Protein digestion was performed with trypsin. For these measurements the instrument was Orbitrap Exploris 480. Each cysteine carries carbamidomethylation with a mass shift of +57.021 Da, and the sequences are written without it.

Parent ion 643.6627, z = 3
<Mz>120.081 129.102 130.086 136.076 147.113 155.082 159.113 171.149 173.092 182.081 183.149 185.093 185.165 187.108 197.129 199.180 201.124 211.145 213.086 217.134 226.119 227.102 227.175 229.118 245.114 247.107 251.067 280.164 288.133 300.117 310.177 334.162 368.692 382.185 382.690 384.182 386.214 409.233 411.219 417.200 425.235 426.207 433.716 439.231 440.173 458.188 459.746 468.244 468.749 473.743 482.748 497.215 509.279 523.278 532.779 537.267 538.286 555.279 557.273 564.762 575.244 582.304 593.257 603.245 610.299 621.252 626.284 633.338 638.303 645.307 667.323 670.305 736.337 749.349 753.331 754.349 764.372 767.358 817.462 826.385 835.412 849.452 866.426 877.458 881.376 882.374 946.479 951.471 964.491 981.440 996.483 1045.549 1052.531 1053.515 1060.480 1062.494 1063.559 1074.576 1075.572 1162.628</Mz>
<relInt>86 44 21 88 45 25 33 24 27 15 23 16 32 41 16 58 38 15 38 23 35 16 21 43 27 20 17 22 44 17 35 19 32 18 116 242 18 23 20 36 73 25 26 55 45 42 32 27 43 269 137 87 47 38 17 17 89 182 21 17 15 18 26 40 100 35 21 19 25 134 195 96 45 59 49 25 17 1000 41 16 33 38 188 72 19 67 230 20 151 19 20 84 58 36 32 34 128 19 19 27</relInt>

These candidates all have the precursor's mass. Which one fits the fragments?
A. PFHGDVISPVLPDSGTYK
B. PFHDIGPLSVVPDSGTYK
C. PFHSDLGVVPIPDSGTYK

PFHDIGPLSVVPDSGTYK, candidate B. Matched fragment ions of the b and y series: 11 for A, 24 for B and 11 for C.

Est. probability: 99%
Annotated peaks: 767.358 y7; 473.743 b9-H2O 2+; 384.182 y7 2+; 946.479 b9-H2O; 667.323 b6; 866.426 y8; 555.279 y5; 964.491 b9; 482.748 b9 2+; 1063.559 b10; 382.690 b7 2+; 610.299 b5; 670.305 y6; 136.076 Y immonium; 497.215 b4; 120.081 F immonium; 1045.549 b10-H2O; 877.458 b8; 749.349 y7-H2O; 1052.531 y10; 439.231 b8 2+; 147.113 y1; 129.102 y1-H2O; 229.118 int(DI); 458.188 int(PDSGT); 187.108 int(SV); 523.278 b10-H2O 2+; 213.086 int(PD); 201.124 int(LS); 310.177 y2; 621.252 int(PDSGTY); 159.113 int(SV-CO); 468.244 y4; 1162.628 b11; 433.716 y8 2+; 155.082 int(GP); 183.149 int(PL-CO); 217.134 a2; 130.086 y1-NH3; 411.219 y3; 334.162 b6 2+; 382.185 b3; 582.304 a5; 764.372 b7; 537.267 y5-H2O; 300.117 int(PDS); 197.129 int(VP); 185.093 int(PD-CO); 211.145 int(PL)